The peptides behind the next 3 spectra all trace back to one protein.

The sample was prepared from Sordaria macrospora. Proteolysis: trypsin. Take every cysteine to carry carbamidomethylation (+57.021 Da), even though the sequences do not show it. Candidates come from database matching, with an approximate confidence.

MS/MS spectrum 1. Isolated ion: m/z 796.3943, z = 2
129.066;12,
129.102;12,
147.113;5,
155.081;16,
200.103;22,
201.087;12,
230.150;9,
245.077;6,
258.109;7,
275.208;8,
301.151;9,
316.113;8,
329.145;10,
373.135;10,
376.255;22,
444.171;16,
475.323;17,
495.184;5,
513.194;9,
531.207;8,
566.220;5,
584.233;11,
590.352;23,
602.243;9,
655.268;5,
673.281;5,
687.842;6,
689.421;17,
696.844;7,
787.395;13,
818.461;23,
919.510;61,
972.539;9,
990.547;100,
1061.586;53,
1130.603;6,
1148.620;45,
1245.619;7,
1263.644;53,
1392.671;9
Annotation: 129.066 -> b2, 129.102 -> y1-H2O, 147.113 -> y1, 200.103 -> b3, 201.087 -> AE internal, 230.150 -> TK internal, 245.077 -> ED internal, 258.109 -> GAE internal, 275.208 -> y2, 301.151 -> a4, 316.113 -> AED internal, 329.145 -> b4, 373.135 -> GAED internal, 376.255 -> y3, 444.171 -> b5, 475.323 -> y4, 513.194 -> b6-H2O, 531.207 -> b6, 584.233 -> b7-H2O, 590.352 -> y5, 602.243 -> b7, 655.268 -> b8-H2O, 673.281 -> b8, 687.842 -> y13-H2O++, 689.421 -> y6, 696.844 -> y13++, 787.395 -> parent-H2O++, 818.461 -> y7, 919.510 -> y8, 972.539 -> y9-H2O, 990.547 -> y9, 1061.586 -> y10, 1130.603 -> y11-H2O, 1148.620 -> y11, 1263.644 -> y12, 1392.671 -> y13
Best hit: AGAEDSAATEVDVTKK (near certain, 99%)

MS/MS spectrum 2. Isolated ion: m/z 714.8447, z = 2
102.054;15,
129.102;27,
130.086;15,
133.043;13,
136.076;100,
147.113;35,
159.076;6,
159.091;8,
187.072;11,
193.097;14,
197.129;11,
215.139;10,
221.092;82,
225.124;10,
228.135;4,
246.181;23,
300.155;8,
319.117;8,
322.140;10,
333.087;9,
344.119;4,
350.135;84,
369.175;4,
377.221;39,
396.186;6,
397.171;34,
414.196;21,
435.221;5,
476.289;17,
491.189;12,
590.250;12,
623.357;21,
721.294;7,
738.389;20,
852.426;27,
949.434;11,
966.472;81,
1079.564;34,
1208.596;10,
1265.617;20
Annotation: 102.054 -> immonium E, 129.102 -> y1-H2O, 130.086 -> y1-NH3, 136.076 -> immonium Y, 147.113 -> y1, 159.076 -> GE-CO internal, 187.072 -> GE internal, 193.097 -> a2, 221.092 -> b2, 228.135 -> IN internal, 246.181 -> y2, 300.155 -> GEI internal, 322.140 -> a3, 344.119 -> NND internal, 350.135 -> b3, 377.221 -> y3, 414.196 -> GEIN internal, 476.289 -> y4, 491.189 -> NNDF internal, 623.357 -> y5, 738.389 -> y6, 852.426 -> y7, 966.472 -> y8, 1208.596 -> y10, 1265.617 -> y11
Best hit: YGEINNDFVMVK (near certain, 99%)

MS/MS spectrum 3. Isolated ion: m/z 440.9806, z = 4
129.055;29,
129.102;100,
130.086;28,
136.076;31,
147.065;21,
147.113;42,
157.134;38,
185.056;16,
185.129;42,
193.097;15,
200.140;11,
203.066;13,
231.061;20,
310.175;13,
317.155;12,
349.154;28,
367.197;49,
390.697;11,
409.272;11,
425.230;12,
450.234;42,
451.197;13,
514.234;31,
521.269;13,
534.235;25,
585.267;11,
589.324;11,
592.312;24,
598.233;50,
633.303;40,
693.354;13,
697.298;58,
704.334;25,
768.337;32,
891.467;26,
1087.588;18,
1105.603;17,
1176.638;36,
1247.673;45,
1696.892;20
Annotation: 129.102 -> y1-H2O, 130.086 -> y1-NH3, 136.076 -> immonium Y, 147.113 -> y1, 203.066 -> a2, 231.061 -> b2, 310.175 -> y2, 367.197 -> y3, 450.234 -> y4-CH4SO, 514.234 -> y4, 521.269 -> y5-CH4SO, 585.267 -> y5, 592.312 -> y6-CH4SO, 693.354 -> y7-CH4SO, 891.467 -> b8, 1087.588 -> b10-H2O, 1105.603 -> b10, 1176.638 -> b11, 1247.673 -> b12
Best hit: DDAKKPVHLTAAM(ox)GYK (near certain, 99%)

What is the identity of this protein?
Large ribosomal subunit protein uL3 (SMACR_04198, A0A8S8ZHN6).

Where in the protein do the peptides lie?
DDAKKPVHLTAAMGYK (35-50), AGAEDSAATEVDVTKK (289-304), YGEINNDFVMVK (315-326).

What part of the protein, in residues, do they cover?
The protein has 392 residues and they cover 44 of them (11%).